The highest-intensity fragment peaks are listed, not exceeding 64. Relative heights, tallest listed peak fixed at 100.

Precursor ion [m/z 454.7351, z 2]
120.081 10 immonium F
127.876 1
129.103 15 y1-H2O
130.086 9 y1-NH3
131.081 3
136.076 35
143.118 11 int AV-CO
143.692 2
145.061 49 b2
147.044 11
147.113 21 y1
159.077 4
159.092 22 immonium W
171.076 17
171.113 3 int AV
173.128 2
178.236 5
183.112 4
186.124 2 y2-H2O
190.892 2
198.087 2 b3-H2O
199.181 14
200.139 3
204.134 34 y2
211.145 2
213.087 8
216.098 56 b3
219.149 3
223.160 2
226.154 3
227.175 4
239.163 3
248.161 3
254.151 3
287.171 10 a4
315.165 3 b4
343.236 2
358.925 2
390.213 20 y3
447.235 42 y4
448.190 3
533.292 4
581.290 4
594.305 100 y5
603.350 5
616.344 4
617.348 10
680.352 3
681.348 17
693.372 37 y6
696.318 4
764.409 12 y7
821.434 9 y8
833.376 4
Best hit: SGAVFGWGK
Assignment confidence: 99%
Molecular formula: C43H61N11O11; Monoisotopic mass: 907.4552 Da; Precursor error: +0.5 ppm; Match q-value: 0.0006; Observed mass: 907.456 Da; Residues the ladder does not order: none

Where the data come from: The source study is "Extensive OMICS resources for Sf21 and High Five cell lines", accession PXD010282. The study's record names Spodoptera frugiperda and Trichoplusia ni. The digesting enzyme was trypsin. Multiply charged fragments may be listed at their singly charged m/z, since the data were charge-deconvoluted.